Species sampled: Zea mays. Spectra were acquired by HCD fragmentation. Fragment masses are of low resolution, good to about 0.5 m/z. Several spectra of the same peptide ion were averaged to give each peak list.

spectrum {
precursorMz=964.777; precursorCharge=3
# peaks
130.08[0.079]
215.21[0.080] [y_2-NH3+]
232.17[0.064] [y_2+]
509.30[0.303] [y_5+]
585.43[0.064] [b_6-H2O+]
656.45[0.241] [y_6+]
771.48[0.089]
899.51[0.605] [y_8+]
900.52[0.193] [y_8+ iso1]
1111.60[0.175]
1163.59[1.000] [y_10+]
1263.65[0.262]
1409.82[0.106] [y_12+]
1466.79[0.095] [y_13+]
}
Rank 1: VAC[Carbamidomethyl]GTNHTVAVDSNGFVYTWGFGGYGR (90%)
Mods: carbamidomethylation on C3 | Monoisotopic mass: 2891.3086 Da | Backbone bonds with an ion: 7 of 26